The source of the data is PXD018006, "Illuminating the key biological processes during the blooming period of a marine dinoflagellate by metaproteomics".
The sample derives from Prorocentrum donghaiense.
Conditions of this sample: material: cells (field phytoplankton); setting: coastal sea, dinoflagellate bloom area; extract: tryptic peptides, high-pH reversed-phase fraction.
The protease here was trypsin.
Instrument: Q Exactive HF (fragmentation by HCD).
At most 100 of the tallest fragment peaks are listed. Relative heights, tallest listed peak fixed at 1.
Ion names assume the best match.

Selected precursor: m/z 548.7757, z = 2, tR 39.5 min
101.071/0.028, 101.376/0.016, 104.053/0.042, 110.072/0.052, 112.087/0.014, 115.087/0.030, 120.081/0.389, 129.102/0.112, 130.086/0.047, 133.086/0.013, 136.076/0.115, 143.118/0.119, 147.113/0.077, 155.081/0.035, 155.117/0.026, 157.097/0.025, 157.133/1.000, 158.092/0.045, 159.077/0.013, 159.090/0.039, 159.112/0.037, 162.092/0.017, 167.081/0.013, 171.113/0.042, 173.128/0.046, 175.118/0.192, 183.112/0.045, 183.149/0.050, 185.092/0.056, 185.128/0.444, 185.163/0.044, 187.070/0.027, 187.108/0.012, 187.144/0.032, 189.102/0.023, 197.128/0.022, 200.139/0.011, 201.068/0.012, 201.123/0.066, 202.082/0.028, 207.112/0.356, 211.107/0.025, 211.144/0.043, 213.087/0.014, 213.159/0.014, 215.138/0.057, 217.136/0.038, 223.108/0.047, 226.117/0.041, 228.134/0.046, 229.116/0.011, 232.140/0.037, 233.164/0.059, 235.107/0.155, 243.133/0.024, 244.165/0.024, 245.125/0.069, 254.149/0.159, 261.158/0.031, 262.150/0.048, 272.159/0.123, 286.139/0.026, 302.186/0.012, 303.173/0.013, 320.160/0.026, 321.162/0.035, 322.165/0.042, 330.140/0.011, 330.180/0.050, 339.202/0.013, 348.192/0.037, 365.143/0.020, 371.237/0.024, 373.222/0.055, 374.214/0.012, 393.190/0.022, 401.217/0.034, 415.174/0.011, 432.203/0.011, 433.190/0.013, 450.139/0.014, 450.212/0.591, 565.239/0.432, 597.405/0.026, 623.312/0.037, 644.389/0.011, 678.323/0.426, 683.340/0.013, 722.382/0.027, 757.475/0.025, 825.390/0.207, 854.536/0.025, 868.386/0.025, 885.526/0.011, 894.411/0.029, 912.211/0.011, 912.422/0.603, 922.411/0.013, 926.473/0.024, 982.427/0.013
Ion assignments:
- 104.053: imm. M
- 112.087: imm. R-NH3
- 120.081: imm. F
- 157.133: a2
- 158.092: y1-NH3
- 173.128: internal-LS-CO
- 175.118: y1
- 183.112: internal-LS-H2O
- 185.128: b2
- 201.123: internal-LS
- 207.112: internal-SF-CO
- 229.116: internal-LD
- 233.164: internal-FL-CO
- 235.107: internal-SF
- 244.165: a3
- 245.125: y2-NH3
- 254.149: b3-H2O
- 261.158: internal-FL
- 262.150: y2
- 272.159: b3
- 286.139: internal-LDG
- 330.180: internal-LSF-H2O
- 348.192: internal-LSF
- 393.190: y3
- 401.217: b4-H2O
- 432.203: y4-H2O
- 450.212: y4
- 565.239: y5
- 678.323: y6
- 825.390: y7
- 894.411: y8-H2O
- 912.422: y8
Sequence: ALSFLDGMSR
Match confidence: firm, 99%
Modifications: none
Chemical formula: C47H77N13O15S
Error: -1.3 ppm
Intensity explained: 73%
Residues the ladder does not order: A1-L2